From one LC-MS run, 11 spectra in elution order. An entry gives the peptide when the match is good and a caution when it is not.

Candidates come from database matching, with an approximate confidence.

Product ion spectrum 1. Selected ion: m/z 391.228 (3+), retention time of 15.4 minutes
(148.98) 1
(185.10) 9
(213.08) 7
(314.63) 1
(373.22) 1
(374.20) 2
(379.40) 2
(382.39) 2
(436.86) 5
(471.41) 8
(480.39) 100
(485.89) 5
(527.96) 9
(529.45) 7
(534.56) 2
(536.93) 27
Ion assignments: 436.86 y7²⁺, 480.39 y8²⁺, 536.93 y9²⁺, 213.08 b2, 471.41 y8-H2O²⁺, 527.96 y9-H2O²⁺, 185.10 a2
Top hit: VLSWNRVAAR
ID confidence: 0.90
Mods: none
Chemical formula: C52H86N18O13
Explained intensity: 88%
Bonds covered: 3 of 9
Order not fixed by the main ion series: W4-R10

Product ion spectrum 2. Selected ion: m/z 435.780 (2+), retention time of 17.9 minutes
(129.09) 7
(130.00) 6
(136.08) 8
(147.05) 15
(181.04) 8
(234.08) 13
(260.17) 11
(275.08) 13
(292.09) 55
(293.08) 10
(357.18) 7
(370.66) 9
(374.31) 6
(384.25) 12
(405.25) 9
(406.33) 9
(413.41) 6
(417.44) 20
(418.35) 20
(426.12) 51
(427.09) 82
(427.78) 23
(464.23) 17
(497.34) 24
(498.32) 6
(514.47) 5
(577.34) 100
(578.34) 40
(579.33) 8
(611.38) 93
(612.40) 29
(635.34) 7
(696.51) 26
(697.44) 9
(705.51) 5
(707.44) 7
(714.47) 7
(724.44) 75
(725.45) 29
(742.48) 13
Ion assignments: 147.05 y1, 260.17 y2, 374.31 y3, 714.47 y7, 384.25 b4, 497.34 b5, 611.38 b6, 724.44 b7, 357.18 y3-NH3, 707.44 b7-NH3, 427.09 p-H2O²⁺, 498.32 b5 isotope, 612.40 b6 isotope, 725.45 b7 isotope
Top hit: RVGALNLK
ID confidence: 0.90
Mods: none
Chemical formula: C38H71N13O10
Explained intensity: 45%
Bonds covered: 5 of 7
Order not fixed by the main ion series: V2-A4

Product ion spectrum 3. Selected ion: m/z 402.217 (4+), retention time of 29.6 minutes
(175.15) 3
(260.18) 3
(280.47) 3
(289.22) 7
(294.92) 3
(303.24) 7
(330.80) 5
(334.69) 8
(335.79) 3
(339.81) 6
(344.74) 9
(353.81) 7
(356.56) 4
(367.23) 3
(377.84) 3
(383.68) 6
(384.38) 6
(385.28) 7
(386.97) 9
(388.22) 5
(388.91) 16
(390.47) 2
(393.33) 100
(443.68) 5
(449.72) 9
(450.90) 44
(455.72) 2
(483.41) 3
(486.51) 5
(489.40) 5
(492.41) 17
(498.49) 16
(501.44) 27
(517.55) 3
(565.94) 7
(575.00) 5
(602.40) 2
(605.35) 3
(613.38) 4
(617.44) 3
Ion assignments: 260.18 y2, 613.38 y5, 450.90 y8²⁺, 501.44 y9²⁺, 334.69 y9³⁺, 575.00 y10²⁺, 498.49 y13³⁺, 605.35 b5, 449.72 b12³⁺ or y12-H2O³⁺, 492.41 y9-H2O²⁺ or y13-H2O³⁺
Top hit: IKSEFTSTVSHELK
ID confidence: 0.95
Mods: none
Chemical formula: C71H116N18O24
Explained intensity: 35%
Bonds covered: 6 of 13
Order not fixed by the main ion series: K2-E4, S7-V9, S10-E12, L13-K14

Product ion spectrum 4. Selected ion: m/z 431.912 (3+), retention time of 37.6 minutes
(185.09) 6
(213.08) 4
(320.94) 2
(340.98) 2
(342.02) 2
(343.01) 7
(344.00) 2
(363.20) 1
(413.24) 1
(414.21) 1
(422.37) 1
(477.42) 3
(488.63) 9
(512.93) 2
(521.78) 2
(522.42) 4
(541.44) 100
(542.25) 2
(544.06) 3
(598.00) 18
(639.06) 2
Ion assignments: 477.42 y8²⁺, 512.93 y9²⁺, 541.44 y10²⁺, 598.00 y11²⁺, 213.08 b2, 185.09 a2
Top hit: VLGAGEKPTFFK
ID confidence: 0.98
Mods: none
Chemical formula: C62H96N14O16
Explained intensity: 76%
Bonds covered: 4 of 11
Order not fixed by the main ion series: G5-K12

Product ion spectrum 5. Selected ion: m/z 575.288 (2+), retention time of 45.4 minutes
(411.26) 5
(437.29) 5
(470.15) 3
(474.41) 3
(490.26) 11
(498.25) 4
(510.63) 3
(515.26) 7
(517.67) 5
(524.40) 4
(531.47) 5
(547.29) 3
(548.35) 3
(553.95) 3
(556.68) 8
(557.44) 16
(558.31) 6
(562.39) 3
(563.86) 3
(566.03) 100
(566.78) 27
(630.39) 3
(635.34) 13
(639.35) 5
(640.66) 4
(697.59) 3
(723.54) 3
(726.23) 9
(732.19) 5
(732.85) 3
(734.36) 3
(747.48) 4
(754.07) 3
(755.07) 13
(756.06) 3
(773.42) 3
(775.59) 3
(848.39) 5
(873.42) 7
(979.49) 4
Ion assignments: no assignments
Top hit: unknown

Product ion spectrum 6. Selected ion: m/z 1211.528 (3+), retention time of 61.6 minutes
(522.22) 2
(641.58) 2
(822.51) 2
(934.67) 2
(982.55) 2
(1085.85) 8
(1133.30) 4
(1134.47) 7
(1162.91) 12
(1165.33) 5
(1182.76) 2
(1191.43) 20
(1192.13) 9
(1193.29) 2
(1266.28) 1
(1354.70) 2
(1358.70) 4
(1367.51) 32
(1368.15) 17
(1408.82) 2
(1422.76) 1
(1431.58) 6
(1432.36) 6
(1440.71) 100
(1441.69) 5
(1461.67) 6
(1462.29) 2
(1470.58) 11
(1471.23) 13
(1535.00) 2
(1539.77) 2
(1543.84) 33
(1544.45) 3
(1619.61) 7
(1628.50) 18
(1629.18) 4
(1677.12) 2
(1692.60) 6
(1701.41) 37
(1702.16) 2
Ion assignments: no assignments
Top hit: unassigned

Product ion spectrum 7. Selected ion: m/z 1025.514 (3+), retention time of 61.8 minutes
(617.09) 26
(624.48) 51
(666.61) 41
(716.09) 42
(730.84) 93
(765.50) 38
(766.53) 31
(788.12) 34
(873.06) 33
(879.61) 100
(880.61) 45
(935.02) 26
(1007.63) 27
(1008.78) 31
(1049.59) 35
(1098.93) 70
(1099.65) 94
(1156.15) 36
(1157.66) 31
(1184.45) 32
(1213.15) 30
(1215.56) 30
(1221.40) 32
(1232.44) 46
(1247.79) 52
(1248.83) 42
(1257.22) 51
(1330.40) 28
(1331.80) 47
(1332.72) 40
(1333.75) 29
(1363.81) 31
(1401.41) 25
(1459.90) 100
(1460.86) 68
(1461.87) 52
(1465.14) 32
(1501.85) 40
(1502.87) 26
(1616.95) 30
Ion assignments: no assignments
Top hit: unidentified

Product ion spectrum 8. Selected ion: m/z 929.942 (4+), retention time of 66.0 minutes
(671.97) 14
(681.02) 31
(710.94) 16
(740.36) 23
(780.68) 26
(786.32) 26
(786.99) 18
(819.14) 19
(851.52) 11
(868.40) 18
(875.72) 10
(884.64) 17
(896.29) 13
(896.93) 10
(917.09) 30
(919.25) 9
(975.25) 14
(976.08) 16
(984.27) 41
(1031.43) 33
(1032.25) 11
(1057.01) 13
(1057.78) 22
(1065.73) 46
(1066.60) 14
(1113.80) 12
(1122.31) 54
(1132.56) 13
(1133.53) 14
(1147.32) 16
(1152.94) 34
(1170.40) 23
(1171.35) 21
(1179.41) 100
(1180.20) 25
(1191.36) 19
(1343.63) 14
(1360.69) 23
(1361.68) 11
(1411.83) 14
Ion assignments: 740.36 y6, 868.40 y7, 1031.43 y8, 1132.56 y9, 1360.69 y11, 681.02 y11²⁺, 984.27 b17²⁺, 1065.73 b18²⁺, 710.94 b18³⁺, 1122.31 b19²⁺, 1179.41 b20²⁺, 896.29 b23³⁺, 1152.94 b29³⁺, 975.25 b17-H2O²⁺, 1343.63 b23²⁺ or y11-NH3, 1032.25 y8 isotope, 1361.68 y11 isotope
Top hit: QANVTLNYFHHAITNEIYLNPMTYQNSNYDK
ID confidence: 0.90
Mods: none
Chemical formula: C166H242N44O52S
Explained intensity: 55%
Bonds covered: 9 of 30
Order not fixed by the main ion series: Q1-I17, P21-M22, N26-Y29, D30-K31

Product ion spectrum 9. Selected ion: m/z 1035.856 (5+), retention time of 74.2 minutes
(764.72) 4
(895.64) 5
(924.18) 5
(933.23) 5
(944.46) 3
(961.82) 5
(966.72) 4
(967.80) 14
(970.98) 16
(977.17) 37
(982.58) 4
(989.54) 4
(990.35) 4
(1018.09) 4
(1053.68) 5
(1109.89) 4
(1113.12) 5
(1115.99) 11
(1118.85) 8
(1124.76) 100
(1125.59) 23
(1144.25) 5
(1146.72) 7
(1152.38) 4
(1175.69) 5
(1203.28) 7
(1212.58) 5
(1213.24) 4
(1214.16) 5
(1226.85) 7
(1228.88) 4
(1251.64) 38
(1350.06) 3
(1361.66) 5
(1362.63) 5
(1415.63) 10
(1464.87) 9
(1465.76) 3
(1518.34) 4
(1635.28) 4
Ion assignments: no assignments
Top hit: not identified

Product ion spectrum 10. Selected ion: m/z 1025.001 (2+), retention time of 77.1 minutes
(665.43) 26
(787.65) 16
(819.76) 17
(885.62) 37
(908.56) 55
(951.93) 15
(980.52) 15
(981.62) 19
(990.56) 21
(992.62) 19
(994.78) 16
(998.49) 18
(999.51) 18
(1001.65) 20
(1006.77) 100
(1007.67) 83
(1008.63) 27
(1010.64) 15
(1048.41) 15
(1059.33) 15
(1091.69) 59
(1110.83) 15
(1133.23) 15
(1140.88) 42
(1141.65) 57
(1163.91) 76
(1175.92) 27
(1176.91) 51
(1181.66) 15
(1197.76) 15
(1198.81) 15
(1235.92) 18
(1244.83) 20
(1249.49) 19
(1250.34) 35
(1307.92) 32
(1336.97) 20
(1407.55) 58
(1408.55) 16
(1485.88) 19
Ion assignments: 665.43 y6, 908.56 y8, 981.62 y17²⁺, 1141.65 b10
Top hit: SGEYYLTDVLGWLFGSNK
ID confidence: 0.65

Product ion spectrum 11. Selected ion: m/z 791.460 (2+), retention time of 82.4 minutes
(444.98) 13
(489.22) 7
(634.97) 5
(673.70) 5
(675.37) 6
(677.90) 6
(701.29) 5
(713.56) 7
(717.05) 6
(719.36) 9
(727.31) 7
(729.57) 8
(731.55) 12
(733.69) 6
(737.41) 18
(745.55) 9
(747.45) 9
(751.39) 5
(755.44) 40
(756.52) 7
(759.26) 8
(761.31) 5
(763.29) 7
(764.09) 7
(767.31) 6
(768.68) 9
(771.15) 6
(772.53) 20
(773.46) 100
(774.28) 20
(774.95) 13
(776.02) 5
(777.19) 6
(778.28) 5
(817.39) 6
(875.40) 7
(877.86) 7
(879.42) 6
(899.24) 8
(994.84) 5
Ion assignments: no assignments
Top hit: no confident match

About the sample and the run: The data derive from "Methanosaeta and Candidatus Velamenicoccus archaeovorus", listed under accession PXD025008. Experimental condition: run type: fraction series; organism: Methanosaeta and Candidatus Velamenicoccus archaeovorus (enrichment culture); material: cells; medium: methanogenic medium with limonene as carbon source; extract: 10 000 S pellet (10kS cells); fraction: gel slice 04. Peptides were produced with trypsin as the protease. Mass spectrometer: LTQ Orbitrap Velos. Fragmentation method: CID. MS2 resolution: low (0.5 m/z tolerance).